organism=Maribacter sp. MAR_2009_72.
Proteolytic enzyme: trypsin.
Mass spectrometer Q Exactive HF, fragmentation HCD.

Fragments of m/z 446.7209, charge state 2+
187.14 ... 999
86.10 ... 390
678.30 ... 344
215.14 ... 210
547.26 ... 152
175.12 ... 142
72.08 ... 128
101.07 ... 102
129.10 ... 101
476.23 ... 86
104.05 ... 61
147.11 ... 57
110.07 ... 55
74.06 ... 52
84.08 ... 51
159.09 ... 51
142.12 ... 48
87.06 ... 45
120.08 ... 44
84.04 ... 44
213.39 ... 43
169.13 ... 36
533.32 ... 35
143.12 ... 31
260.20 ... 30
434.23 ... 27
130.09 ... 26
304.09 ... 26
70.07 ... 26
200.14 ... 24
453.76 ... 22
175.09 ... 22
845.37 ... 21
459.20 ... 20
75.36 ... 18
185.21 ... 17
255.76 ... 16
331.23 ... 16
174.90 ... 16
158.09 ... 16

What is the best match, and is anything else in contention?
TIMAWDR
Assignment confidence: strong
Not ruled out: none close

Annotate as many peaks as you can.
y1: 175.12
y3: 476.23
y4: 547.26
y5: 678.30
b2: 215.14
y1-NH3: 158.09
y3-NH3: 459.20
a1: 74.06
a2: 187.14
imm L/I: 86.10
imm M: 104.05
imm W: 159.09

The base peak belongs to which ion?
The ion at m/z 187.14 is a2, corresponding to the first 2 residues (TI), charge 1+, minus CO.

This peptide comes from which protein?
Small ribosomal subunit protein bS1 (SAMN05192540_0069, A0A1H4J1W1, Maribacter dokdonensis), residues 136 to 142; number of other genes with the same peptide: 2.